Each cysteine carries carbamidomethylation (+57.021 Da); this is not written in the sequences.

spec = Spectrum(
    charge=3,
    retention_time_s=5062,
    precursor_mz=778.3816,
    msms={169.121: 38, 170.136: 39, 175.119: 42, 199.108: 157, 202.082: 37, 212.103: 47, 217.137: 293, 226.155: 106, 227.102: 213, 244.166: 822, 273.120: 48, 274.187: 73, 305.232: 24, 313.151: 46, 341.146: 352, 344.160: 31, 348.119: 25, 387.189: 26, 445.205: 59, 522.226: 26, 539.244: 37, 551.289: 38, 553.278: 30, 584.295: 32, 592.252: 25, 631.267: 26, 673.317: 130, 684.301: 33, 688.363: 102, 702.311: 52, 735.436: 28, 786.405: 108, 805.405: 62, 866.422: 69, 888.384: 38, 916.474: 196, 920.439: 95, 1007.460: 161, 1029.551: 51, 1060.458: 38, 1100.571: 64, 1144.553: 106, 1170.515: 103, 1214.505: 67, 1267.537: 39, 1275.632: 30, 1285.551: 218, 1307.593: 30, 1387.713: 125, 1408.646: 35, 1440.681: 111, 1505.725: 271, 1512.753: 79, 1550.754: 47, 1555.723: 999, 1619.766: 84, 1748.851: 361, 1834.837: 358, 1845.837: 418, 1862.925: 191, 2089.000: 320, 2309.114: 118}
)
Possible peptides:
1) LMPENPTYGETAIEVSNKDPK | good
Modified residues: none
Monoisotopic mass: 2332.1257 Da
Mass error: -1.2 ppm
Intensity explained: 41%
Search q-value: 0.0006
Measured neutral mass: 2332.123 Da
Stretches of unproven order: L1-M2, P3-E4, P6-T7, G9-A12, E14-V15, S16-D19, P20-K21
Ion assignments: y2 (244.166) | y16 (1748.851) | internal PEN (341.146) | y19 (2089.000) | a2 (217.137) | y8 (916.474) | y17 (1862.925) | y13 (1387.713) | y2-H2O (226.155) | y6 (688.363) | y16-NH3 2+ (866.422) | internal SNKD (445.205) | internal PENPTY (702.311) | y9 (1029.551) | y14 (1550.754) | internal NPT (313.151) | internal PENPT (539.244) | y5-NH3 (584.295)

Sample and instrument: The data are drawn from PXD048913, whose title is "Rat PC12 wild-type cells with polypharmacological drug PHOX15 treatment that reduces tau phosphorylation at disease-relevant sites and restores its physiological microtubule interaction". Sample organism: Rattus norvegicus. Protease used: trypsin. Instrument for these spectra: Q Exactive.